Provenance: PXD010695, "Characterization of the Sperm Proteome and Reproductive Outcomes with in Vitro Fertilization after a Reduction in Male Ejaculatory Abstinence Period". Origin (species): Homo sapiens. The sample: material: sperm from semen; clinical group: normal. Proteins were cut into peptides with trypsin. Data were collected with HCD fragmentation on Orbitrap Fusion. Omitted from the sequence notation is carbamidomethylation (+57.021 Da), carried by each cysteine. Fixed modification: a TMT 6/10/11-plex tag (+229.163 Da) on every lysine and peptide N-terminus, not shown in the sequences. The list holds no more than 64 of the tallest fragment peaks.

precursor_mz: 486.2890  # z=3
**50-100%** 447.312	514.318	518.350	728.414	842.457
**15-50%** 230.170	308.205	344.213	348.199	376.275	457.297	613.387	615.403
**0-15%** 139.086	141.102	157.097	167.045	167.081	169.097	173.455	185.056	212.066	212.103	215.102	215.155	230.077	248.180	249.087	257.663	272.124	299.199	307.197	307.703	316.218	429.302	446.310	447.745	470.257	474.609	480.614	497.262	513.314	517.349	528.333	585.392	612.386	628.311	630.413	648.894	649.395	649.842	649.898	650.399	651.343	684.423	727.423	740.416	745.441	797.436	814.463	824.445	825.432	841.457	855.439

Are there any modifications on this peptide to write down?
No modification to report.

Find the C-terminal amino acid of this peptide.
Lysine, i.e. K.

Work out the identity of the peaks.
376.275 -> y(1) +K, 447.312 -> y(2) +A, 518.350 -> y(3) +A, 615.403 -> y(4) +P, 308.205 -> y(4)²⁺, 344.213 -> b(1) +N, 457.297 -> b(2) +I, 514.318 -> b(3) +G, 613.387 -> b(4) +V, 728.414 -> b(5) +D, 842.457 -> b(6) +N, 824.445 -> b(6)-H2O, 825.432 -> b(6)-NH3, 316.218 -> a(1), 429.302 -> a(2), 585.392 -> a(4), 814.463 -> a(6), 480.614 -> precursor-NH3³⁺, 141.102 -> int PA-CO, 157.097 -> int GV, 169.097 -> int PA, 212.103 -> int NP, 215.102 -> int VD, 230.077 -> int DN, 272.124 -> int GVD, 230.170 -> tag ion

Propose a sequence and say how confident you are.
* NIGVDNPAAK (confidence 99%)

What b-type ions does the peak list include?
b1, b2, b3, b4, b5 and b6.

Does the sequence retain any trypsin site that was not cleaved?
None.

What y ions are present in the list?
y1, y2, y3 and y4.

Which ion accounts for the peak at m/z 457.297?
The signal at m/z 457.297 corresponds to b(2), namely the first 2 residues (NI), charge 1+.